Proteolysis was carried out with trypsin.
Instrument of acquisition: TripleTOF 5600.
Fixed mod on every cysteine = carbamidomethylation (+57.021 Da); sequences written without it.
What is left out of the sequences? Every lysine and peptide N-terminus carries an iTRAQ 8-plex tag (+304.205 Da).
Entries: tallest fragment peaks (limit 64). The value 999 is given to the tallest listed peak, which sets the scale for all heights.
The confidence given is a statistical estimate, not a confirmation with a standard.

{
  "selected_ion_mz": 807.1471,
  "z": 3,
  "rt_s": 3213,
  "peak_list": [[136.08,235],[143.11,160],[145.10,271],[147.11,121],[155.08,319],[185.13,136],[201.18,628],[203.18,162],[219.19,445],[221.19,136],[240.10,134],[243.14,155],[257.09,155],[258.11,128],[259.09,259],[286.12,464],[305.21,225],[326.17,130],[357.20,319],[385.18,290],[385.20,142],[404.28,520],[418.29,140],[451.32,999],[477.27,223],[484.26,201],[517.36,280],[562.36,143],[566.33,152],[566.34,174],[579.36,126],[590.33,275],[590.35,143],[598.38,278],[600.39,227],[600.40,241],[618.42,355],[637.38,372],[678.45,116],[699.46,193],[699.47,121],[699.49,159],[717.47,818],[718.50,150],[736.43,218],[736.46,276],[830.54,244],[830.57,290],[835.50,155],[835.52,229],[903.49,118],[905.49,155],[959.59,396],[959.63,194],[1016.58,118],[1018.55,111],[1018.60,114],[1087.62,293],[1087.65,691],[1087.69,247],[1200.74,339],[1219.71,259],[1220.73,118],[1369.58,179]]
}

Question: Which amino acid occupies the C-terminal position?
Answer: It is lysine (K).

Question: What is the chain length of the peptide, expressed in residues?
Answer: It contains 17 residues.

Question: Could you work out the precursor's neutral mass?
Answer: Multiplying (m/z − 1.00728) by 3 gives a neutral mass of 2418.419 Da.

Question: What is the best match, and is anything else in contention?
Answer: VLTVLEQIPGMVVVADK (near certain)

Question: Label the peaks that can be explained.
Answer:
PGM internal	286.12
b1+	404.28
y1+	451.32
PGMVV internal	484.26
b2+	517.36
y2+	566.34
b3-H2O+	600.40
b3+	618.42
y3+	637.38
b4-H2O+	699.47
b4+	717.47
y4+	736.46
b5+	830.57
y5+	835.52
b6+	959.59
b7+	1087.65
b8+	1200.74
y9+	1219.71

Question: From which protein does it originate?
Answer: Phospholipase B-like (PLBD2, A0ABI7XRM0), residues 397 to 413.

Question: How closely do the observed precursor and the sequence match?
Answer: The theoretical value, m/z 807.1533, yields a relative error of -7.7 ppm.

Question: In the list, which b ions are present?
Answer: b1, b2, b3, b4, b5, b6, b7 and b8.